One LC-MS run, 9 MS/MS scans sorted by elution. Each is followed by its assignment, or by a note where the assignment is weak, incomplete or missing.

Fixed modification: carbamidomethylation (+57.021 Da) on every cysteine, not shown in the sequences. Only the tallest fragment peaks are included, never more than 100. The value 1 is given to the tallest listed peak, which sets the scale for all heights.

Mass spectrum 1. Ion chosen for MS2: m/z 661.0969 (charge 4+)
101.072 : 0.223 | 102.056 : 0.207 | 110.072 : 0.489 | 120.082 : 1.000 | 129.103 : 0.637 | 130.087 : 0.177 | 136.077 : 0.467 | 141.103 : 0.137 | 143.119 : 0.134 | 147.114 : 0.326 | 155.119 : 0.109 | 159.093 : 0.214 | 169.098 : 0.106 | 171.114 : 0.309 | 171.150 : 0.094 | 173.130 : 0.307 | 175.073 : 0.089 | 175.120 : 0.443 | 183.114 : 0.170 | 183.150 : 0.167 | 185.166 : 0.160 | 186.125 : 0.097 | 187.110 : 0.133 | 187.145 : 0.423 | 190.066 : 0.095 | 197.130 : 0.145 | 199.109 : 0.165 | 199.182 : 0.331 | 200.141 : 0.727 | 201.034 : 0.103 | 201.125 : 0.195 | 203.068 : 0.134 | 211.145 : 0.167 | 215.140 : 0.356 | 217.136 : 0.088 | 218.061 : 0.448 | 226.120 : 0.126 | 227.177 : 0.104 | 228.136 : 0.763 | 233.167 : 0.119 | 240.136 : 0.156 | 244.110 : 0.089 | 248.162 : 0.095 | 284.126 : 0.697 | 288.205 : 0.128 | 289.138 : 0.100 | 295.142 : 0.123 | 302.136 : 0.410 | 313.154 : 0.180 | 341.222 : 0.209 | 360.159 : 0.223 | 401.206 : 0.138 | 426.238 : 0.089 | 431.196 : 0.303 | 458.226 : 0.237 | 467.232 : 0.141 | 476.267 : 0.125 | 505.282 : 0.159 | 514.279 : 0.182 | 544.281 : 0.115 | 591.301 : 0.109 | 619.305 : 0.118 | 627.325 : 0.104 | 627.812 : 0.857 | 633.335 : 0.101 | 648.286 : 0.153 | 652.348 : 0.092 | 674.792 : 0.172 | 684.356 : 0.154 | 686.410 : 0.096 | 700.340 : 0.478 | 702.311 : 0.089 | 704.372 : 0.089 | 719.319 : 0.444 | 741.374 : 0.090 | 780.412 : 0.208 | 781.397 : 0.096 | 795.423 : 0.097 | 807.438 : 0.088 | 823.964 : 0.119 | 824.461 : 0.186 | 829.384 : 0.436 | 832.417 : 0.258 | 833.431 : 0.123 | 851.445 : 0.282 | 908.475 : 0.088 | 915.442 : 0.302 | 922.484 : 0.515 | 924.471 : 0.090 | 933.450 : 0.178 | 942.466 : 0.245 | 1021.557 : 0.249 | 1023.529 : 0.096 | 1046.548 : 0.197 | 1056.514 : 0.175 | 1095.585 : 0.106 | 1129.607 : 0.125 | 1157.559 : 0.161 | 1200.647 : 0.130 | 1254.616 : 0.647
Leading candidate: KCPFDAITIINLPTNLEGETTHR isolated at M+1
Match probability: 0.99
Molecular formula: C115H186N32O37S | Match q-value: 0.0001
What each peak is: 120.082 Imm-F; 627.812 y11^2+; 1254.616 y11; 110.072 Imm-H; 700.340 y6; 719.319 b6; 175.120 y1; 829.384 y7; 431.196 int. PFDA; 915.442 b8-H2O; 832.417 b7; 942.466 y8; 458.226 b8-H2O^2+; 360.159 b6^2+; 341.222 int. IIN; 102.056 Imm-E; 1046.548 b9; 514.279 y4; 313.154 y5-H2O^2+; 933.450 b8; 1056.514 y9; 1157.559 y10; 684.356 y12^2+; 648.286 b5; 467.232 b8^2+; 401.206 int. DAIT; 619.305 y11-NH3^2+; 544.281 int. PFDAI; 289.138 b2; 924.471 y8-H2O; 741.374 y13^2+; 426.238 int. NLPT

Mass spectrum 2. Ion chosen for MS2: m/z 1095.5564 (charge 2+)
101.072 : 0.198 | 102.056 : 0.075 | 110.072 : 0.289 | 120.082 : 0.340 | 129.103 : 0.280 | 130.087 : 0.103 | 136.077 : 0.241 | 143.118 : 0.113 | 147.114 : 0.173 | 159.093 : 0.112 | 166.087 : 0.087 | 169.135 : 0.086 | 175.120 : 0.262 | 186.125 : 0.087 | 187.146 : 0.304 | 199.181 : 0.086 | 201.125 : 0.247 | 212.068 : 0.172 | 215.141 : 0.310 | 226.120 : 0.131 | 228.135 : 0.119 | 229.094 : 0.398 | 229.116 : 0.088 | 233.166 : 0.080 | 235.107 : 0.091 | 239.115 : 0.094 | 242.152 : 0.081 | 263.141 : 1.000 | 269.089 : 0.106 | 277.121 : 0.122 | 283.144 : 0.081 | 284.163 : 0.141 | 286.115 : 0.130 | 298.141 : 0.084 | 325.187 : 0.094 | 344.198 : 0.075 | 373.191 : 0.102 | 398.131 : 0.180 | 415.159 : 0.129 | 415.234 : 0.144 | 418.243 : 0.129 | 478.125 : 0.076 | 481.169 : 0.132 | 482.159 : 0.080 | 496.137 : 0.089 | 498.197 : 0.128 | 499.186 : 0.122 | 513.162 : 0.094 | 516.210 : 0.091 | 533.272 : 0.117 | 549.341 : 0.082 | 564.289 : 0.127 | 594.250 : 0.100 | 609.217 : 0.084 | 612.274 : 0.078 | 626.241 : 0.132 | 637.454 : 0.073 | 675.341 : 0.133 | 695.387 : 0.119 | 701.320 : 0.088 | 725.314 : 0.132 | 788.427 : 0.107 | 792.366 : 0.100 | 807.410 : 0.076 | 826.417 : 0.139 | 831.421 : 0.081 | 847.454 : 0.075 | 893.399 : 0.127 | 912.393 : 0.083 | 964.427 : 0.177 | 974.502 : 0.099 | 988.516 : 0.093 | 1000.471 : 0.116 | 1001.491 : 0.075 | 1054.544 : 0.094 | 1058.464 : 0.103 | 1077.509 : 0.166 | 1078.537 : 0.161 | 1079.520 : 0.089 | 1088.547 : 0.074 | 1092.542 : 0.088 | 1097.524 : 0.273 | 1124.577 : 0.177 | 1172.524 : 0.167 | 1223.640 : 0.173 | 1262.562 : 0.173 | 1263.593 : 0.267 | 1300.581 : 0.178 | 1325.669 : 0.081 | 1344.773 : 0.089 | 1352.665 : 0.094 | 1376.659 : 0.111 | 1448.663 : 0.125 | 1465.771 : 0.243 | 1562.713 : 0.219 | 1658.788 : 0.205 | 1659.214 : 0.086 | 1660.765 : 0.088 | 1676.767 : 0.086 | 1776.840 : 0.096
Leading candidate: TISIDPQGLWLATGSDDGSVR isolated at M+2
Match probability: 0.99
Molecular formula: C94H150N26O34 | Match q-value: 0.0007
What each peak is: 215.141 b2; 187.146 a2; 1263.593 y12; 175.120 y1; 1658.788 y16; 101.072 Imm-Q; 964.427 y10; 1077.509 y11; 284.163 b3-H2O; 418.243 y4; 893.399 y9; 533.272 y5; 159.093 Imm-W; 1376.659 y13; 344.198 y3-NH3

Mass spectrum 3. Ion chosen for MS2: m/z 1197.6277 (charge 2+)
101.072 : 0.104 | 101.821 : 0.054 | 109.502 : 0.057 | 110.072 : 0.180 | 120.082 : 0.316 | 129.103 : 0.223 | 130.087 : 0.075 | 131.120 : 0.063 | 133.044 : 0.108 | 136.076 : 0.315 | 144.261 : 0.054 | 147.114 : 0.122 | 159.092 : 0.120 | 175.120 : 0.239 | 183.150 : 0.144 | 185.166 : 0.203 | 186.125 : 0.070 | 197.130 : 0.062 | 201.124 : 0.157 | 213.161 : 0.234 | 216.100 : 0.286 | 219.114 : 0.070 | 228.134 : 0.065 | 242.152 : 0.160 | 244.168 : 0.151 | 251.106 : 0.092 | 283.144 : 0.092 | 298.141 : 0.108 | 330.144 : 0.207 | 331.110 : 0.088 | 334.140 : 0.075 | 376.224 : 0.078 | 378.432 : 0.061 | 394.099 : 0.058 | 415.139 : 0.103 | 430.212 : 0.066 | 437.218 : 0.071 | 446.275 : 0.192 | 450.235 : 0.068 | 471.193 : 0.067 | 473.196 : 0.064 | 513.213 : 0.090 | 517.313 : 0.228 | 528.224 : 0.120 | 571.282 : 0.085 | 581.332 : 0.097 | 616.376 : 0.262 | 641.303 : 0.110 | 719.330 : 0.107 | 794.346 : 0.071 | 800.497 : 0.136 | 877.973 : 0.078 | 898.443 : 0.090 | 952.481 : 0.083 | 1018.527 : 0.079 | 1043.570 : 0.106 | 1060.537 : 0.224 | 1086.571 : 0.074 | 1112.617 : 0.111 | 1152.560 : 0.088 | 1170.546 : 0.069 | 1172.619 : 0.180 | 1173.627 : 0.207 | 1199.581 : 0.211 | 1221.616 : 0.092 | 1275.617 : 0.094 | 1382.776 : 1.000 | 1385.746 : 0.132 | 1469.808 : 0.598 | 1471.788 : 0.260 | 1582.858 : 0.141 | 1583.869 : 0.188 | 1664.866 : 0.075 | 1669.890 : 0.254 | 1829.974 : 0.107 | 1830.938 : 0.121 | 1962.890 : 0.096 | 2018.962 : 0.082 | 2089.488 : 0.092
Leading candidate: LVYSTCSLSPIENEAIVASALR isolated at M+1
Match probability: 0.99
Molecular formula: C104H173N27O35S | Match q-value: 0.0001
What each peak is: 1382.776 y13; 1469.808 y14; 136.076 Imm-Y; 616.376 y6; 1669.890 y16; 175.120 y1; 213.161 b2; 517.313 y5; 1173.627 y11 isotope; 185.166 a2; 446.275 y4; 1583.869 y15 isotope; 1172.619 y11; 1582.858 y15; 800.497 y8; 133.044 Imm-C(cam); 1829.974 y17; 1043.570 y10; 1221.616 b11; 376.224 b3

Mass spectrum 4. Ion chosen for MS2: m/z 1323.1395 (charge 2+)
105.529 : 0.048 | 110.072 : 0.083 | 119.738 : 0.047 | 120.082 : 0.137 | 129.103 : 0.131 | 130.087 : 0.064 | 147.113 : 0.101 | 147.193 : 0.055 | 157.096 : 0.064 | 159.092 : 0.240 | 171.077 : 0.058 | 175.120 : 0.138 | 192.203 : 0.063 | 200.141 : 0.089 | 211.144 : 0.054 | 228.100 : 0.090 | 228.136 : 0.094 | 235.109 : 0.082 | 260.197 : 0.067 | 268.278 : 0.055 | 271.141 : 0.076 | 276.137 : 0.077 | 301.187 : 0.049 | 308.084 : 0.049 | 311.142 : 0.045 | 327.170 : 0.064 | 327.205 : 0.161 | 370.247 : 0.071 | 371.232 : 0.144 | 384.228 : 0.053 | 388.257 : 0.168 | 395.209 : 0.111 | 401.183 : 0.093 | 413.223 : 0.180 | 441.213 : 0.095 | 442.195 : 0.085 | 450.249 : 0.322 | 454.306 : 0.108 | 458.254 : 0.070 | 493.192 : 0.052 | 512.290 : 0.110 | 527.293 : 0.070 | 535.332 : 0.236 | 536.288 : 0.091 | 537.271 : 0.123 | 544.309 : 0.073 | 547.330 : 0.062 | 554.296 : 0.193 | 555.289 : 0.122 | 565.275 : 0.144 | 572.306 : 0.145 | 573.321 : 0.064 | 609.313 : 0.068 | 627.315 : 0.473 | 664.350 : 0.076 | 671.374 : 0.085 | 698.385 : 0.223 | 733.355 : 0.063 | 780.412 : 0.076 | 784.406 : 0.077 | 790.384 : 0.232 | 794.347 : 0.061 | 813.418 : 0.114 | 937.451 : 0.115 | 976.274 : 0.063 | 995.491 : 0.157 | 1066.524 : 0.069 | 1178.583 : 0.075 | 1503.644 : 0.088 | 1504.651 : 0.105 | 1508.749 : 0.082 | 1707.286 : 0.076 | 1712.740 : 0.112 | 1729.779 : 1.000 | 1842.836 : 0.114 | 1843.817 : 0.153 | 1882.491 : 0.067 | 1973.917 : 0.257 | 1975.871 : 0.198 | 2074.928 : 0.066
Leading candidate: STGVNLVMLPECFNSPYAVDQFR isolated at M+1
Match probability: 0.90
Molecular formula: C117H178N30O36S2 | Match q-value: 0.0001
What each peak is: 1729.779 y14; 450.249 y3; 1973.917 y16; 554.296 b6-H2O; 327.205 int. VNL; 995.491 y8; 572.306 b6; 565.275 y4; 175.120 y1; 120.082 Imm-F; 1842.836 y15; 1712.740 y14-NH3; 1504.651 y12 isotope; 441.213 b5-H2O; 228.100 b3-H2O; 1503.644 y12; 671.374 b7; 442.195 b5-NH3; 784.406 b8-H2O; 271.141 int. GVN; 664.350 y5; 544.309 a6; 327.170 b4-H2O; 171.077 b2-H2O; 384.228 int. GVNL

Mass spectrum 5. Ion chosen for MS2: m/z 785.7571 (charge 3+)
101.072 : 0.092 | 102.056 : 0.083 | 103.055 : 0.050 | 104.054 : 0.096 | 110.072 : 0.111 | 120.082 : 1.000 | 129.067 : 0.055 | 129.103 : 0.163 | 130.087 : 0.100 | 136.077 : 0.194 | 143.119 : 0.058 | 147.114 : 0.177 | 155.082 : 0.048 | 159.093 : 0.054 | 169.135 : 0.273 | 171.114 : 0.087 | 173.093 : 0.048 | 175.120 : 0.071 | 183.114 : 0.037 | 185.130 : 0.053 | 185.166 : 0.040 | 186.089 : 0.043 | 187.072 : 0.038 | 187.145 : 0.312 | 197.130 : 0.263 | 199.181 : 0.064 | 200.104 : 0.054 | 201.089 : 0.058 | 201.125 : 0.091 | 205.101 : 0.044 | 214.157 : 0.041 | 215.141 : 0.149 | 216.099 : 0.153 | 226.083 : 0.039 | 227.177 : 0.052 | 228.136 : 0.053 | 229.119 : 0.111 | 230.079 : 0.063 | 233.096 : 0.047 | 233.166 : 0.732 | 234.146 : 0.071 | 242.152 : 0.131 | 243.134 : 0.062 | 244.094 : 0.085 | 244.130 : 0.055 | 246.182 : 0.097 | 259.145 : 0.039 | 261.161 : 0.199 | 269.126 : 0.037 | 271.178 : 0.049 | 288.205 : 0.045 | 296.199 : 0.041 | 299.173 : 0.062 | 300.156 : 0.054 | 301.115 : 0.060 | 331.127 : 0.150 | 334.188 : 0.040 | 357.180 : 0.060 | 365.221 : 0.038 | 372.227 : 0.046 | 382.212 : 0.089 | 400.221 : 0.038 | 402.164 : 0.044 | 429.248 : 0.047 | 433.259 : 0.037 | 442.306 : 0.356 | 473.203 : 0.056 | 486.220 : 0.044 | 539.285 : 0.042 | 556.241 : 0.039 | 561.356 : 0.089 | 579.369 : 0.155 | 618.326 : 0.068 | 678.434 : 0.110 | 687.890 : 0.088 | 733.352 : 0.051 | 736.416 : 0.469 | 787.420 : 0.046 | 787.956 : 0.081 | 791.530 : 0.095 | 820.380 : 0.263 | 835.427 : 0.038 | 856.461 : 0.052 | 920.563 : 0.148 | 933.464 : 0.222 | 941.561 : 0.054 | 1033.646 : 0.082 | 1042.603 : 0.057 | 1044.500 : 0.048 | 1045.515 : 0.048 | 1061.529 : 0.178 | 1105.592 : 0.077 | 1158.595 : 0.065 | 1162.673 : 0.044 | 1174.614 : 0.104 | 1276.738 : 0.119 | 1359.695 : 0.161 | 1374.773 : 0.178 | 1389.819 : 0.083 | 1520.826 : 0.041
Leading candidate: FITNDAATMLNELEIVHPVVK isolated at M+1
Match probability: 0.99
Molecular formula: C106H172N26O32S | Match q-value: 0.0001
What each peak is: 120.082 Imm-F; 233.166 a2; 442.306 y4; 261.161 b2; 147.114 y1; 129.103 y1-H2O; 579.369 y5; 331.127 int. TND; 920.563 y8; 1276.738 y11; 110.072 Imm-H; 678.434 y6; 130.087 y1-NH3; 246.182 y2; 104.054 Imm-M; 1389.819 y12; 102.056 Imm-E; 1033.646 y9; 357.180 int. LNE; 301.115 int. NDA; 244.130 int. AAT; 733.352 b7; 486.220 int. NELE; 402.164 int. TNDA; 296.199 int. PVV; 334.188 int. VHP; 433.259 int. VHPV

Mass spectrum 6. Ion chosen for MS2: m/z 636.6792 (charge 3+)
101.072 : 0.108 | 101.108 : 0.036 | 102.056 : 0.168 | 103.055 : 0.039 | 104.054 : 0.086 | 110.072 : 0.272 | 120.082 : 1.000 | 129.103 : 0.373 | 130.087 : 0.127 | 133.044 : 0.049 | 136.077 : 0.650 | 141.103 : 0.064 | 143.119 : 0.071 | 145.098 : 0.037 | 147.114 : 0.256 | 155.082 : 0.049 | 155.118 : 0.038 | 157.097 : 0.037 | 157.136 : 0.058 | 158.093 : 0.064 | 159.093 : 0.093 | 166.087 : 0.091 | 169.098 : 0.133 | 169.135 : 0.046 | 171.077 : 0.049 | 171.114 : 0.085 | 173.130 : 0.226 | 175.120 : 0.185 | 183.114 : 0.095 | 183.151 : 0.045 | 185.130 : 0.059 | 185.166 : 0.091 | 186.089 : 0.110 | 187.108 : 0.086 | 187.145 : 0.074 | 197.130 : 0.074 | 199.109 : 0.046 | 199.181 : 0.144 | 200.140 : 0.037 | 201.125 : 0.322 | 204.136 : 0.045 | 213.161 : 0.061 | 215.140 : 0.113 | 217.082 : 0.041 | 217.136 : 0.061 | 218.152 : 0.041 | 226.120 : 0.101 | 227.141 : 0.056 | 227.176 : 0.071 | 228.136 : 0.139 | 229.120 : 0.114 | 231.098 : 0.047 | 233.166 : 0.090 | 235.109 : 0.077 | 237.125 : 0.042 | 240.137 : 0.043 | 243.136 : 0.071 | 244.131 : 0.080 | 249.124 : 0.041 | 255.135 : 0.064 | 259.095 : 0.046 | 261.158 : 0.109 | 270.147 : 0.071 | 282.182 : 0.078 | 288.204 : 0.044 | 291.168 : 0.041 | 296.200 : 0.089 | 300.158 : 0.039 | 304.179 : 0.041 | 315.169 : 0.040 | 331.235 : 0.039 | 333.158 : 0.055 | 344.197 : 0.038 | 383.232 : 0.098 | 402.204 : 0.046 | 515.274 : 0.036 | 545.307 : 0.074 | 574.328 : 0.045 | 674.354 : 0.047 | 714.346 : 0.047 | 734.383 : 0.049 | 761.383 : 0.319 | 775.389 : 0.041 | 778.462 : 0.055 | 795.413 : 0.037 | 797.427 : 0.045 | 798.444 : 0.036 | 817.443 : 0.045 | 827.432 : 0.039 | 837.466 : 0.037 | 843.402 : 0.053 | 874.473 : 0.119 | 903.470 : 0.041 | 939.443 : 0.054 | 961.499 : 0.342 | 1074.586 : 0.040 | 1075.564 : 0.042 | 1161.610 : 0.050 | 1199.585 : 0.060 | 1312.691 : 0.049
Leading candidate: DKAPAIIFIDELDAIGGK with a sodium ion in place of a proton (+21.982 Da) (unlocalised)
Match probability: 0.40
What each peak is: 120.082 Imm-F; 129.103 y1-H2O; 147.114 y1; 102.056 Imm-E; 228.136 int. IGG; 130.087 y1-NH3; 261.158 y3; 226.120 b2-H2O; 187.108 y2-NH3; 244.131 b2; 282.182 int. PAI; 1199.585 y11; 939.443 y9; 1312.691 y12; 204.136 y2; 797.427 y15^2+; 240.137 int. APA; 315.169 b3; 300.158 int. LDA; 101.108 Imm-K

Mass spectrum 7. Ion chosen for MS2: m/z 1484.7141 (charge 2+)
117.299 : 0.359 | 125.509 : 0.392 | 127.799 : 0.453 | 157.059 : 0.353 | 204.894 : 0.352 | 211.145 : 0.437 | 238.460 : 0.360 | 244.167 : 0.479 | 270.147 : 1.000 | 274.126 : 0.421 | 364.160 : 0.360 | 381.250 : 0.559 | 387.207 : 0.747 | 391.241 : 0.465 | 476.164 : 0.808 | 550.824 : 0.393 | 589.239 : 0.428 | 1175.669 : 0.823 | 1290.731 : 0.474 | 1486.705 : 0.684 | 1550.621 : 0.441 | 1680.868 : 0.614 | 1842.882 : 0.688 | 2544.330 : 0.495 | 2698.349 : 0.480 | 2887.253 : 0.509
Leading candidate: WECLLEGPSDTPYEN(+0.98)GVFPAVLTFPK isolated at M+1
Match probability: 0.25
What each peak is: 1175.669 y11; 476.164 b3; 387.207 int. CLL; 381.250 int. PAVL; 244.167 y2; 1290.731 y12; 391.241 y3; 589.239 b4

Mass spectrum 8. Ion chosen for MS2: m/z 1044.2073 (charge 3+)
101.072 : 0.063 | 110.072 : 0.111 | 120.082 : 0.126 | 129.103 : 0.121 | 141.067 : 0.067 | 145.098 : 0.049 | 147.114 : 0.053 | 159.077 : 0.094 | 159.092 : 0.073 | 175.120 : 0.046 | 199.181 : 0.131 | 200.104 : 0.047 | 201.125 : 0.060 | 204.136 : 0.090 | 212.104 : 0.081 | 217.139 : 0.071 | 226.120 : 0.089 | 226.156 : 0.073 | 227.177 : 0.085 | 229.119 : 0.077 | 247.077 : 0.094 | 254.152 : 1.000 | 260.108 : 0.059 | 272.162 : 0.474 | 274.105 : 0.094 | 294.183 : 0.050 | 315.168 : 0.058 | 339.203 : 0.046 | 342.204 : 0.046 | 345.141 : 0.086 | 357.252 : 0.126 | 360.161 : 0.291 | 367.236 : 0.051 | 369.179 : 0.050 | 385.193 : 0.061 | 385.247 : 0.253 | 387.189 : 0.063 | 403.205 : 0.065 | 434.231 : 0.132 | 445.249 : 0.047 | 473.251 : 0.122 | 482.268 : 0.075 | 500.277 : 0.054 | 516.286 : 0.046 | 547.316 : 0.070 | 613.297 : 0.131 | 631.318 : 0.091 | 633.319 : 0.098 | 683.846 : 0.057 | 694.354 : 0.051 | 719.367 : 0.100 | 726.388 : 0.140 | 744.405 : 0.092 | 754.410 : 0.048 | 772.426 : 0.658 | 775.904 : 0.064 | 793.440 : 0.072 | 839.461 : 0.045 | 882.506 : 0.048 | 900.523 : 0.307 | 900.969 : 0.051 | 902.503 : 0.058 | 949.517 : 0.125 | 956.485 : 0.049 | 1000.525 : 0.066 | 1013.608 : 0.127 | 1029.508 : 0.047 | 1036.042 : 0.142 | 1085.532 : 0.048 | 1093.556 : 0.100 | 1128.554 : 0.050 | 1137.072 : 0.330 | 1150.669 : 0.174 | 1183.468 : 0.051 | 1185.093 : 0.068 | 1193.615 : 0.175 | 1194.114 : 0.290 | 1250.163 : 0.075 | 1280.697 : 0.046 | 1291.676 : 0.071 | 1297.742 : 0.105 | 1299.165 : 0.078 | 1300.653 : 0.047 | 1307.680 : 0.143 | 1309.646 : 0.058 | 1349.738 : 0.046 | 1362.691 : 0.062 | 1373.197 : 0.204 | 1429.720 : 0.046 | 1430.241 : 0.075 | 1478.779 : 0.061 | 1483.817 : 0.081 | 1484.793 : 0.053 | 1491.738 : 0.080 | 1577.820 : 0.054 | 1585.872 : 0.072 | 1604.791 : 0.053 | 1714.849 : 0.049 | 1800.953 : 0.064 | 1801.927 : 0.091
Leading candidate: GTIIMDLLSDAAQSETWFHIKPQLTEGK isolated at M+1
Match probability: 0.99
Molecular formula: C140H221N35O44S | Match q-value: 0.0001
What each peak is: 254.152 b3-H2O; 772.426 y7; 272.162 b3; 1137.072 y20^2+; 900.523 y8; 360.161 int. IMD; 1194.114 y21^2+ isotope; 385.247 b4; 1373.197 y24^2+; 1193.615 y21^2+; 1150.669 y10; 1307.680 y23^2+; 1036.042 y18^2+; 726.388 b7-H2O; 434.231 y4; 199.181 int. II-CO; 1013.608 y9; 120.082 Imm-F; 357.252 a4; 129.103 y1-H2O; 110.072 Imm-H; 1297.742 y11; 1093.556 y19^2+; 274.105 int. SDA; 159.077 b2; 247.077 int. MD; 744.405 b7; 631.318 b6; 204.136 y2; 226.120 int. PQ; 345.141 int. QSE; 227.177 int. II; 1483.817 y12; 1299.165 y23-NH3^2+; 229.119 int. DL; 1250.163 y22^2+; 226.156 int. KP; 159.092 Imm-W; 547.316 y5; 1185.093 y21-NH3^2+; 141.067 b2-H2O; 1000.525 y17^2+; 1800.953 y15; 387.189 int. LSDA; 101.072 Imm-Q; 201.125 int. LS; 315.168 y3-H2O; 147.114 y1; 367.236 b4-H2O; 900.969 y15^2+; 1128.554 y20-NH3^2+; 956.485 y16-NH3^2+; 754.410 y7-H2O; 882.506 y8-H2O; 200.104 int. AQ; 1429.720 y25^2+; 342.204 int. DLL; 1280.697 y11-NH3; 516.286 b5; 339.203 int. PQL

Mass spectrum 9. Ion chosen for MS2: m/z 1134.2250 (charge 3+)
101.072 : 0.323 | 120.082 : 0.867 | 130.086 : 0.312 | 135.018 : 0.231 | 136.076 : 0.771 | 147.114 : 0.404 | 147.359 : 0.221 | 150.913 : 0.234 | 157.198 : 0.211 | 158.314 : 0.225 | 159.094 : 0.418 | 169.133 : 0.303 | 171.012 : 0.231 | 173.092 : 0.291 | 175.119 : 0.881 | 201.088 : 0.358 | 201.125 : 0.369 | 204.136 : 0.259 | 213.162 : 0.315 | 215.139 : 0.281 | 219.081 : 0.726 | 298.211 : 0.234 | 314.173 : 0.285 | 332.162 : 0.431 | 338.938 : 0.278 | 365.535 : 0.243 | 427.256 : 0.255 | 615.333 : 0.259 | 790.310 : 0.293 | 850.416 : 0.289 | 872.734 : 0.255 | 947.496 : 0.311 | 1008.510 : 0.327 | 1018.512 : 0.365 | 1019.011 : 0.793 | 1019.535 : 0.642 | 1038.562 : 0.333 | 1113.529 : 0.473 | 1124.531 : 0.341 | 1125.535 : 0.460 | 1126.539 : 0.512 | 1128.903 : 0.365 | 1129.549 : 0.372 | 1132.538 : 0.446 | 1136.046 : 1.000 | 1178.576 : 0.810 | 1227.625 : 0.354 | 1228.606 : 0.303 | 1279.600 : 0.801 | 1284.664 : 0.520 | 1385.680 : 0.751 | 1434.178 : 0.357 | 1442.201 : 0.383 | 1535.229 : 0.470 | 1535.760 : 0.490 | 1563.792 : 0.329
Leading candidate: SMIWNSDLVETLELQNLLTCATQTAASAAAR + a sodium ion in place of a proton (+21.982 Da) (site open)
Match probability: 0.40
What each peak is: 175.119 y1; 1178.576 y12; 1279.600 y13; 219.081 b2; 1535.229 y28^2+; 332.162 b3; 159.094 Imm-W; 1442.201 y27^2+; 1018.512 y11; 1227.625 y23^2+; 101.072 Imm-Q; 947.496 y10

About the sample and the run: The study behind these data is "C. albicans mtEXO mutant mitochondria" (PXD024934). The sample originates from Candida albicans. Experimental condition: material: isolated mitochondria; extract: FASP trypsin digest. Proteolysis was carried out with trypsin. Instrument and fragmentation method: LTQ Orbitrap Elite, HCD.